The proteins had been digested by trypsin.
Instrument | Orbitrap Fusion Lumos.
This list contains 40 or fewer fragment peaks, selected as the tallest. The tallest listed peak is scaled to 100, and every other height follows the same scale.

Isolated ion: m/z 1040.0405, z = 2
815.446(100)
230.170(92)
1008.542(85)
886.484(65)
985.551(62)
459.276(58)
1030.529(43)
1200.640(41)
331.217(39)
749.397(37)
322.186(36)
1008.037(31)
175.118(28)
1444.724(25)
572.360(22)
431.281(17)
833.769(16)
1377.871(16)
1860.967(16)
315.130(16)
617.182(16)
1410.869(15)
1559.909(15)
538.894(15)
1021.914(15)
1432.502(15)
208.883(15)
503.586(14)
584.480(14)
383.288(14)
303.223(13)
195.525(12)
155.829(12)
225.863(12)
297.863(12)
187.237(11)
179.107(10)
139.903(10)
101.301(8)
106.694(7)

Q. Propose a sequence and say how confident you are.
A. [TMT6plex]-TQLQDAVPM[Oxidation]TLGQEFR, 99%

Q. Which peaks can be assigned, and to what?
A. 175.118 [y1], 230.170 [whole tag], 303.223 [a1], 315.130 [int QDA], 322.186 [y2], 331.217 [b1], 431.281 [a2], 459.276 [b2], 572.360 [b3], 749.397 [y6], 815.446 [b5], 886.484 [b6], 985.551 [b7], 1008.037 [p-CH4SO^2], 1030.529 [y9-CH4SO], 1200.640 [y11-CH4SO]

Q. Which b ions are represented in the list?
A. b1, b2, b3, b5, b6 and b7.

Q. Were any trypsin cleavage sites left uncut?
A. Zero.

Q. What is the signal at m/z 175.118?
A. The m/z 175.118 peak is y1, meaning the last residue (R), charge 1+.

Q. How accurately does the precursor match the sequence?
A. Calc. m/z 1040.0407, error -0.2 ppm.